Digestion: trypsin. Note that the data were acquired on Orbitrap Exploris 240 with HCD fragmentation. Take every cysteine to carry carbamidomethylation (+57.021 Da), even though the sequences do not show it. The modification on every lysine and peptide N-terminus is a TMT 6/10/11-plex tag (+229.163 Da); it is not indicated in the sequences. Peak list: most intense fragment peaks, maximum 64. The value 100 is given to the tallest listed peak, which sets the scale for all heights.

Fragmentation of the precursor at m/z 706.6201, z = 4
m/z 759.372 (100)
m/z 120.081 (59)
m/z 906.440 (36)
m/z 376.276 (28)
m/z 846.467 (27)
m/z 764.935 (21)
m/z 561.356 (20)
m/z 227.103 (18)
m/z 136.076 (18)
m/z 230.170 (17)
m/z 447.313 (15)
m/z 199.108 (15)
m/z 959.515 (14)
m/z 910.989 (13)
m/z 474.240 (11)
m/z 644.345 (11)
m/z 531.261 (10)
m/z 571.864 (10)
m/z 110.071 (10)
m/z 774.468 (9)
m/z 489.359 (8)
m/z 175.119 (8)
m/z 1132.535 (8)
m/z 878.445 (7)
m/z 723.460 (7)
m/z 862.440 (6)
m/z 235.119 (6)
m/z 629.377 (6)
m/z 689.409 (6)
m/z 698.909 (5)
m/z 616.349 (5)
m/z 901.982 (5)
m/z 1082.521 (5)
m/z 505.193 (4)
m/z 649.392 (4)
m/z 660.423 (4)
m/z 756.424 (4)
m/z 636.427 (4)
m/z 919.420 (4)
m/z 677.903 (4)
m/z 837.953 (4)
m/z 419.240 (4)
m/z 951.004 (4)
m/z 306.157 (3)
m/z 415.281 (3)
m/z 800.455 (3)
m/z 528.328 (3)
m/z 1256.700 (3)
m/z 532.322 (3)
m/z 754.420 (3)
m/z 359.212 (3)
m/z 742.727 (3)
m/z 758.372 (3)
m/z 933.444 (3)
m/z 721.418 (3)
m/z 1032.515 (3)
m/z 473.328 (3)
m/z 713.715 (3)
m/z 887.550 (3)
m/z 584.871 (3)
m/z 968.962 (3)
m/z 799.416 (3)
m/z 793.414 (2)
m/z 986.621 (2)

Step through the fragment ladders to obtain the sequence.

Precursor m/z 706.6201 at 4+ works out to 2822.451 Da neutral mass.

y-ion series, C-terminus onward, starting at 19.018 (water plus a proton):
y1 376.276: +357.258 = K(+229.16)
y2 447.313: +71.037 = A
y3 561.356: +114.043 = N
y4 660.423: +99.067 = V
y5 774.468: +114.045 = N
y6 887.550: +113.082 = L/I
y7 986.621: +99.071 = V
The whole peptide (MH+) lies 1836.84 above the last y ion, matching an unread stretch

Stepping through the b ions from the N-terminus, beginning from a proton (1.007):
b1 359.212: +358.205 = E with the terminal +229.16
b2 474.240: +115.028 = D
b3 531.261: +57.021 = G
b4 644.345: +113.084 = L/I
b5 759.372: +115.027 = D
b6 906.440: +147.068 = F
b8 1132.535: +226.095 = a gap that may be E + P (this step gives no order)

Between the cleavages of b 1132.535 and y 986.621, by the precursor mass: 705.31 = an unread stretch

Sequence with mass gaps: EDGLDF[gap 226.095][gap 705.31]VLNVNAK. Leu and Ile weigh the same, so both are written L.

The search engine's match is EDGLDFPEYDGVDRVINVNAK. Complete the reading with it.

226.095 Da is PE, whose residues add up to 226.095.
705.31 Da is YDGVDR, whose residues add up to 705.308.
Calculated mass 2822.449 Da; observed 2822.451 Da.

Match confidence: 99%
Marked peaks: 120.08 -> imm. F; 136.08 -> imm. Y; 199.11 -> int(PE-CO); 227.10 -> int(PE); 230.17 -> tag ion; 359.21 -> b(1); 376.28 -> y(1); 447.31 -> y(2); 474.24 -> b(2); 505.19 -> int(PEYD); 531.26 -> b(3); 561.36 -> y(3); 571.86 -> y(8) 2+; 616.35 -> a(4); 629.38 -> y(9) 2+; 644.35 -> b(4); 660.42 -> y(4); 698.91 -> y(11)-NH3 2+; 756.42 -> y(12)-NH3 2+; 759.37 -> b(5); 764.94 -> y(12) 2+; 774.47 -> y(5); 837.95 -> y(13)-NH3 2+; 846.47 -> y(13) 2+; 878.45 -> a(6); 887.55 -> y(6); 901.98 -> y(14)-H2O 2+; 906.44 -> b(6); 910.99 -> y(14) 2+; 919.42 -> b(14) 2+; 951.00 -> y(15)-NH3 2+; 959.52 -> y(15) 2+; 968.96 -> b(15) 2+; 986.62 -> y(7); 1082.52 -> b(17) 2+; 1132.54 -> b(8)